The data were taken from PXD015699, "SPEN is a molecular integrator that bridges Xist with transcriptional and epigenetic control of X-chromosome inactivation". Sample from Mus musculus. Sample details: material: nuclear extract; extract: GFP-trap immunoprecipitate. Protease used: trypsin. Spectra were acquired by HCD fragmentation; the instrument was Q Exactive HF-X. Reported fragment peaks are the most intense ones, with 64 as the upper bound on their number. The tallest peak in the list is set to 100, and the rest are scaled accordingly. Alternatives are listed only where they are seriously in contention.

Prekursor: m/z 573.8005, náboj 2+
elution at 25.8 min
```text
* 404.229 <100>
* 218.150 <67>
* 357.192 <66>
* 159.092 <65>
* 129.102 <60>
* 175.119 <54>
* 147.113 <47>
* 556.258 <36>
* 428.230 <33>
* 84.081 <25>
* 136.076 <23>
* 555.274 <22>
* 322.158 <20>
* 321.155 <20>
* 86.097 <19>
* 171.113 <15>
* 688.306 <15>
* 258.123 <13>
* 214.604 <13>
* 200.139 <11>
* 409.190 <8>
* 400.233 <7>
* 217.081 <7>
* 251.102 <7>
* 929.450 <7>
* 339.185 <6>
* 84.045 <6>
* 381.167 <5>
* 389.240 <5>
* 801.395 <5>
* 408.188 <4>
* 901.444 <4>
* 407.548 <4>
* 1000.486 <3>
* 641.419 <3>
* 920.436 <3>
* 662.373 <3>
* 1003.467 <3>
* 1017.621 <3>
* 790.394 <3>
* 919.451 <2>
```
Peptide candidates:
1. RAAEMELQAK: firm, 98%
Mods: none
Calculated mass: 1145.5863 Da
Cleavages seen: 6 of 9
Protein match: Homeobox protein TGIF1 (Tgif1, P70284)
Protein positions: 260-269
Protein's organism: Mus musculus
Order not shown by the fragments: R1-A2, A3-E4, M5-E6
Identified fragments: 84.045: E-H2O immonium | 84.081: K-NH3 immonium | 86.097: L/I immonium | 129.102: y1-H2O | 147.113: y1 | 200.139: y2-H2O | 218.150: y2 | 400.233: a4 | 428.230: b4 | 688.306: b6 | 801.395: b7 | 901.444: y8-H2O | 919.451: y8 | 929.450: b8 | 1000.486: b9